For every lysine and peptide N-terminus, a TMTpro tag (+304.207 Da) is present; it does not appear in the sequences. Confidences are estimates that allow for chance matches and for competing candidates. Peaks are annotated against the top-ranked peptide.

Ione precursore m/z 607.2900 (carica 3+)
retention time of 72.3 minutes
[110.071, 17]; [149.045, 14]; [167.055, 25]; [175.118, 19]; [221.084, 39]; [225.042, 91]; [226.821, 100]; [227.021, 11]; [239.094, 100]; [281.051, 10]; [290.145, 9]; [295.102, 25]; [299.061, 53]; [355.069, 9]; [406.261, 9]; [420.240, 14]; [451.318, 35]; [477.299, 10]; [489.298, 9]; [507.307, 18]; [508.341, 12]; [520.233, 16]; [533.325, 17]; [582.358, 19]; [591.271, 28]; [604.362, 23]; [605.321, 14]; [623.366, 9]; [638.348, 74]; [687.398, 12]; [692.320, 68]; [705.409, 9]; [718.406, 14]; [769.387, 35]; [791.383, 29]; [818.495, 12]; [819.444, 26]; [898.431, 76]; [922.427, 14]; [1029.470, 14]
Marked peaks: 175.118 is y1; 290.145 is y2; 406.261 is b1; 489.298 is b2-H2O; 507.307 is b2; 520.233 is y4; 591.271 is y5; 638.348 is b3; 692.320 is y6; 769.387 is b4; 791.383 is y7; 898.431 is b5; 922.427 is y8; 1029.470 is b6
Call: TTMMEMVTATEDR [firm, 99%]
Modified residues: only the fixed ones
Monoisotopic mass: 1818.8486 Da
Error: -0.3 ppm
Share of listed intensity explained: 37%
Bond coverage: 11 of 12
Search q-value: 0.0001
From protein: Segregation and condensation protein A (scpA, Q6MLN1)
Position in protein: 188-200
Taxon: Bdellovibrio bacteriovorus
Neutral mass: 1818.848 Da
Order not fixed by the main ion series: T10-E11

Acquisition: Sample origin: Bdellovibrio bacteriovorus HD100. Conditions of this sample: strain: HD100 and K-12 MG1655; material: cell pellet; genotype: wild type; medium: Ca/HEPES buffer. Digestion protease: trypsin. Instrument for these spectra: Orbitrap Fusion Lumos.